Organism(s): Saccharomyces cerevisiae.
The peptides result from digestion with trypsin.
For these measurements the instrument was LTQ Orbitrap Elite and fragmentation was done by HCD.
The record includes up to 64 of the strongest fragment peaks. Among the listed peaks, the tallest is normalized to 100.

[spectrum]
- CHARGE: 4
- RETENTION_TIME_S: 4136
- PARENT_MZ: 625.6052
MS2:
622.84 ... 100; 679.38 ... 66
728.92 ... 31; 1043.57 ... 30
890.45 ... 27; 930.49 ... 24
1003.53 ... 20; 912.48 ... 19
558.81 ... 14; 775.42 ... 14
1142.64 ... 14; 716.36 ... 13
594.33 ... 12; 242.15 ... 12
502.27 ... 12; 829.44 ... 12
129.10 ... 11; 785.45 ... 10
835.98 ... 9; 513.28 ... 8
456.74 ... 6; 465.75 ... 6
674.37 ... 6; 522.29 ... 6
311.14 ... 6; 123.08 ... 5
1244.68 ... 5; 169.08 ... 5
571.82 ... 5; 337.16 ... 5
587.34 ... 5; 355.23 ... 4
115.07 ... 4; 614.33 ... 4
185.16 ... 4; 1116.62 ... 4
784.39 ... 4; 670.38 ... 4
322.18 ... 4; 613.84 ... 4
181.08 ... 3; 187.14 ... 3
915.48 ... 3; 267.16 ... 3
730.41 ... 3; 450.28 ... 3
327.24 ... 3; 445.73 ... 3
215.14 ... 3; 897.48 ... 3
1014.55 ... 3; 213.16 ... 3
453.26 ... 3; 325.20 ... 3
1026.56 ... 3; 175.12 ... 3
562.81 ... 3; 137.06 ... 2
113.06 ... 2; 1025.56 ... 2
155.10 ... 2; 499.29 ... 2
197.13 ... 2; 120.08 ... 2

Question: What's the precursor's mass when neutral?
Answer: Take the m/z, subtract 1.00728, multiply what remains by 4, and you get 2498.392 Da.

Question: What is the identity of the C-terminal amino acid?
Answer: R, that is, arginine.

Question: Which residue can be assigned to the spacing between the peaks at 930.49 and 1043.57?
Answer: Between the peaks lies a gap of 113.08, matching leucine or isoleucine (L/I), for which the residue mass is 113.08.

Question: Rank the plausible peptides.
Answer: KVGQTSDITLVLGALLDTSHKFR
How sure: confident

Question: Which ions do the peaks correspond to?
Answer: 120.08 (immonium F), 175.12 (y1), 185.16 (LV-CO internal), 187.14 (IT-CO internal), 197.13 (IT-H2O internal), 213.16 (LV internal), 215.14 (IT internal), 242.15 (LGA internal), 322.18 (y2), 355.23 (LGAL internal), 445.73 (y7²⁺), 450.28 (y3), 453.26 (y12³⁺), 456.74 (b9-H2O²⁺), 465.75 (b9²⁺), 502.27 (y8²⁺), 513.28 (b10-H2O²⁺), 522.29 (b10²⁺), 558.81 (y9²⁺), 562.81 (b11-H2O²⁺), 571.82 (b11²⁺), 587.34 (y4), 594.33 (y10²⁺), 613.84 (y11-H2O²⁺), 614.33 (y11-H2O²⁺ M+1), 622.84 (y11²⁺), 670.38 (y12-H2O²⁺), 674.37 (y5), 679.38 (y12²⁺), 716.36 (b7), 728.92 (y13²⁺), 775.42 (y6), 785.45 (y14²⁺), 829.44 (b8), 835.98 (y15²⁺), 890.45 (y7), 912.48 (b9-H2O), 930.49 (b9), 1003.53 (y8), 1025.56 (b20²⁺), 1043.57 (b10), 1116.62 (y9), 1142.64 (b11), 1244.68 (y11)